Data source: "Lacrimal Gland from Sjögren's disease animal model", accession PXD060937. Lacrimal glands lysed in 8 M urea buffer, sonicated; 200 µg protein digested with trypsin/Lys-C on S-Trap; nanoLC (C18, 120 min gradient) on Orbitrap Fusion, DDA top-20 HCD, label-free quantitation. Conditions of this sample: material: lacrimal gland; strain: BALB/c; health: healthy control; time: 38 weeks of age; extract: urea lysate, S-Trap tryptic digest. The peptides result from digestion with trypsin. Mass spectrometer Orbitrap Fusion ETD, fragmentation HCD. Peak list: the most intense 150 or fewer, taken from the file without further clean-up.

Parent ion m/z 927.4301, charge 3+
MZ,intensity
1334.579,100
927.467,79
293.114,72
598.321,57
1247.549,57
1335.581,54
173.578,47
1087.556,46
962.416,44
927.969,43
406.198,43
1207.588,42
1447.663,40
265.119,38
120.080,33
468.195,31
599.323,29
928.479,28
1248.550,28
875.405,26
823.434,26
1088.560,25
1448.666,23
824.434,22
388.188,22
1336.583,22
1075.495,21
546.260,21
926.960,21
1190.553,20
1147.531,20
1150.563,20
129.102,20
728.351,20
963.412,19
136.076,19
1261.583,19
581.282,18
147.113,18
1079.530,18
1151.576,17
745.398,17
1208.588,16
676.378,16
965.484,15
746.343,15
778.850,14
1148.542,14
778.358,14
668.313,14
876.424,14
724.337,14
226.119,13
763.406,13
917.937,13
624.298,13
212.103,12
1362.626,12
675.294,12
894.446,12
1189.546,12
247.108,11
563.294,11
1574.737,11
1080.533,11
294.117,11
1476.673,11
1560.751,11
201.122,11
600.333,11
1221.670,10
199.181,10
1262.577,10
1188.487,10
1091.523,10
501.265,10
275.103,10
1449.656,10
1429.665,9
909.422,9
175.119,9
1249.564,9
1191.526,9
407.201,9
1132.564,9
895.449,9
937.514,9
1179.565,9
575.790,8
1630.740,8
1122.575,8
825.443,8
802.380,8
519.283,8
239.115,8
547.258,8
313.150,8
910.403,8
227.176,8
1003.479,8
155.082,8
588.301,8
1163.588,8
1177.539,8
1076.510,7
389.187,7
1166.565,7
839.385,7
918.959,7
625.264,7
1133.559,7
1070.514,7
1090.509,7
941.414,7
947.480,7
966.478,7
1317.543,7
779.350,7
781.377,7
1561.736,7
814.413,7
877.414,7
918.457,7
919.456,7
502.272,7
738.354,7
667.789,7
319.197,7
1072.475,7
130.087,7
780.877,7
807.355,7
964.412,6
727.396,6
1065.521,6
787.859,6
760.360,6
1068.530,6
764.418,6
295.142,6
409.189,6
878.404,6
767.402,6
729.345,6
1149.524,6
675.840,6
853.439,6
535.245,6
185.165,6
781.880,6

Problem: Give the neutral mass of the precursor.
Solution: Result 2779.268 Da; calc: (m/z − 1.00728) × 3.

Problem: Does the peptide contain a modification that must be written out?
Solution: Yep: methylthio (MMTS) blocking on C24.

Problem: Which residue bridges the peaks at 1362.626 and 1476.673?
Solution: Peak-to-peak difference 114.047; matches asparagine (N), residue mass 114.043.

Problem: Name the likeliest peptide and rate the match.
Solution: HTGPGILSMANAGPNTNGSQFFIC[Methylthio]TAK - 90%

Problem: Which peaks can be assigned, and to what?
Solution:
ion	m/z
immonium F	120.080
y1-H2O	129.102
y1-NH3	130.087
y1	147.113
y2-NH3	201.122
int GPG	212.103
int AGP	226.119
b2	239.115
int PNT-H2O	295.142
int PNT	313.150
y3	319.197
y4	468.195
b6	563.294
b12 2+	575.790
y5	581.282
int PGILSM	599.323
b7	676.378
y6	728.351
b8-H2O	745.398
b16 2+	760.360
b8	763.406
y14-H2O 2+	778.358
y14-NH3 2+	778.850
y14-NH3 2+ isotope	779.350
y15-NH3 2+	807.355
y7	875.405
b9-H2O	876.424
b9	894.446
b9 isotope	895.449
b10-H2O	947.480
b10	965.484
y8	1003.479
y9-H2O	1072.475
b11	1079.530
b11 isotope	1080.533
y9	1090.509
b22-H2O 2+	1091.523
a12	1122.575
b12-H2O	1132.564
b12-H2O isotope	1133.559
y10	1147.531
y10 isotope	1148.542
b12	1150.563
b12 isotope	1151.576
b13-NH3	1190.553
b13	1207.588
b13 isotope	1208.588
y11	1261.583
y11 isotope	1262.577
y12	1362.626
y13	1476.673
y15	1630.740
Apparently also in the isolation window: EYLLSGDISEAEHC[Methylthio]LK, 2+, precursor 926.93. Ions: b2 293.114, b3 406.198, b4 519.283, y5 675.294, y9 1075.495, y11 1247.549, y12 1334.579, y13 1447.663, y14 1560.751